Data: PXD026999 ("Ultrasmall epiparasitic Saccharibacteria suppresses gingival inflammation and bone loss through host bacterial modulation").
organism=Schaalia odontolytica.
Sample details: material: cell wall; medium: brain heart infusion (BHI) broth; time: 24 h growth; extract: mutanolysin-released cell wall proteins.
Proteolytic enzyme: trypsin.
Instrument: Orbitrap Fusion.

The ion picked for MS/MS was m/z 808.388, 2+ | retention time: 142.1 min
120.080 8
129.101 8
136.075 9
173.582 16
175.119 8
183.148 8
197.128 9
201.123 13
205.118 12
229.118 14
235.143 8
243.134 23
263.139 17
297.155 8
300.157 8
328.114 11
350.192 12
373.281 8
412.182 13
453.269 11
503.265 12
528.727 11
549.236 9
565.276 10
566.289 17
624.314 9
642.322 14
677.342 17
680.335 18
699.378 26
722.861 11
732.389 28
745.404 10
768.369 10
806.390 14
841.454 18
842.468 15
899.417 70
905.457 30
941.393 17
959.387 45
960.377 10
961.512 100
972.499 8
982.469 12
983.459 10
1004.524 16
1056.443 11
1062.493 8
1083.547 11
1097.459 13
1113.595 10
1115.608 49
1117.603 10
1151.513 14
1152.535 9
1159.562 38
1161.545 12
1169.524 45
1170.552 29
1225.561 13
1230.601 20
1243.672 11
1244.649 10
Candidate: SVGDAVDADEPLLEVS
Probability correct: 85%
PTMs: none; Elemental formula: C68H110N16O29; Explained intensity: 14%; Cleavages seen: 4 of 15; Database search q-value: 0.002; Order not fixed by the main ion series: S1-E10, L13-E14, V15-S16
Annotated peaks:
120.080 8 ?
129.101 8 ?
136.075 9 ?
173.582 16 ?
175.119 8 ?
183.148 8 ?
197.128 9 ?
201.123 13 ?
205.118 12 y2
229.118 14 ?
235.143 8 ?
243.134 23 ?
263.139 17 ?
297.155 8 ?
300.157 8 ?
328.114 11 ?
350.192 12 ?
373.281 8 ?
412.182 13 b5-H2O
453.269 11 ?
503.265 12 ?
528.727 11 ?
549.236 9 ?
565.276 10 ?
566.289 17 ?
624.314 9 ?
642.322 14 ?
677.342 17 ?
680.335 18 ?
699.378 26 ?
722.861 11 ?
732.389 28 ?
745.404 10 ?
768.369 10 ?
806.390 14 ?
841.454 18 ?
842.468 15 ?
899.417 70 ?
905.457 30 ?
941.393 17 b10-H2O
959.387 45 b10
960.377 10 ?
961.512 100 ?
972.499 8 ?
982.469 12 ?
983.459 10 ?
1004.524 16 ?
1056.443 11 b11
1062.493 8 ?
1083.547 11 ?
1097.459 13 ?
1113.595 10 ?
1115.608 49 ?
1117.603 10 ?
1151.513 14 b12-H2O
1152.535 9 ?
1159.562 38 ?
1161.545 12 ?
1169.524 45 b12
1170.552 29 ?
1225.561 13 ?
1230.601 20 ?
1243.672 11 ?
1244.649 10 ?